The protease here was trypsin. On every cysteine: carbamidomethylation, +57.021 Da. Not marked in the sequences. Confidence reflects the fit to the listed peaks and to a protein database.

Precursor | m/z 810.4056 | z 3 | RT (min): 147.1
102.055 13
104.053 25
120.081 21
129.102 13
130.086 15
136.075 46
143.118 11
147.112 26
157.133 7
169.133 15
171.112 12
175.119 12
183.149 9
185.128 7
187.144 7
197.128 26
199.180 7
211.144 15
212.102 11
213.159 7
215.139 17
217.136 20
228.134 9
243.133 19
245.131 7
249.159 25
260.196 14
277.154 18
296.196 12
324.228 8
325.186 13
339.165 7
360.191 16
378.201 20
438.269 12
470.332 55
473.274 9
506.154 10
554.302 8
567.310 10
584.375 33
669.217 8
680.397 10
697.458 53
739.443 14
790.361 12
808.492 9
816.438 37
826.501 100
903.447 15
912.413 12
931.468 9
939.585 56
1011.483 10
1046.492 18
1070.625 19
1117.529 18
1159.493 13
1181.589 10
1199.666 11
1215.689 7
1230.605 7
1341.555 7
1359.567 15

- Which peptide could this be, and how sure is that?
  LYTLYM(+15.99)ENDAEMIEINPLIK
Confidence: 99%

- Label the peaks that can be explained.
  - 102.055: E immonium
- 104.053: M immonium
- 129.102: y1-H2O+
- 130.086: y1-NH3+
- 136.075: Y immonium
- 147.112: y1+
- 183.149: internal-PL-CO
- 187.144: y3++
- 197.128: internal-TL-H2O
- 211.144: internal-PL
- 212.102: internal-NP
- 215.139: internal-TL
- 217.136: internal-MI-CO
- 228.134: internal-IN
- 243.133: internal-IE
- 245.131: internal-MI
- 249.159: a2+
- 260.196: y2+
- 277.154: b2+
- 324.228: internal-PLI
- 325.186: internal-INP
- 360.191: b3-H2O+
- 378.201: b3+
- 438.269: internal-INPL
- 470.332: y4+
- 473.274: b4-H2O+
- 506.154: internal-M(+15.99)END
- 584.375: y5+
- 697.458: y6+
- 808.492: y7-H2O+
- 826.501: y7+
- 912.413: b7-H2O+
- 939.585: y8+
- 1070.625: y9+
- 1159.493: b9+
- 1199.666: y10+
- 1341.555: b11-H2O+
- 1359.567: b11+

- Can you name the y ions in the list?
  y1, y2, y3, y4, y5, y6, y7, y8, y9 and y10.

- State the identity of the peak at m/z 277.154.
  m/z 277.154 is labelled b2+, which refers to the first 2 residues (LY), charge 1+.

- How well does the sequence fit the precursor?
  Error in ppm: +1.8 (calculated m/z 810.4041).

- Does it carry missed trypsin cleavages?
  No missed cleavages.